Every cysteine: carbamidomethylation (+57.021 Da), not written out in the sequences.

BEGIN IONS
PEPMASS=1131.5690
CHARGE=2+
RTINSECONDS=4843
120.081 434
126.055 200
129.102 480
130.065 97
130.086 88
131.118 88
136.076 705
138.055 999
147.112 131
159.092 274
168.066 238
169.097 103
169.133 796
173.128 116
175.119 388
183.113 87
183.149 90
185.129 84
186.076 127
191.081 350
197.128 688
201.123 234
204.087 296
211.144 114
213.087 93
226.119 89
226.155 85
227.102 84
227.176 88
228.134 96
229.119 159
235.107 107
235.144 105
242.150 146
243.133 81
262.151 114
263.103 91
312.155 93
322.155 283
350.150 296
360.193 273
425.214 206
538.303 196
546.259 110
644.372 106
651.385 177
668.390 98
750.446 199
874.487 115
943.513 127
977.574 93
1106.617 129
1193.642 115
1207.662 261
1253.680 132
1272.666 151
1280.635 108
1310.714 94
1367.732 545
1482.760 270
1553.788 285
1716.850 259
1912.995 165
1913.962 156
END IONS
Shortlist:
1. YWPVYADGGFENIVLLYSR: almost certain, 99%
Modifications: none
Formula: C109H152N24O29
Theoretical neutral mass: 2261.1157 Da
Matched intensity: 41%
Precursor neutral mass: 2261.123 Da
Order taken from the database: Y1-W2, P3-V4, N12-I13
Fragment matches: immonium F = 120.081, immonium Y = 136.076, immonium W = 159.092, y1 = 175.119, y2 = 262.151, a2 = 322.155, b2 = 350.150, internal PVY = 360.193, y3 = 425.214, y4 = 538.303, internal PVYAD = 546.259, y5 = 651.385, y6 = 750.446, y8 = 977.574, y9 = 1106.617, y10 = 1253.680, y11 = 1310.714, y12 = 1367.732, y13 = 1482.760, y14 = 1553.788, y15 = 1716.850, y17 = 1912.995

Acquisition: The sample was obtained from Treponema denticola ATCC 35405. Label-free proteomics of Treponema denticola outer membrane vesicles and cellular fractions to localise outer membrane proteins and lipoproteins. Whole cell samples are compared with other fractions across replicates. Recorded for this sample: strain: ATCC 35405. Proteins were cut into peptides with trypsin. The instrument used was Q Exactive.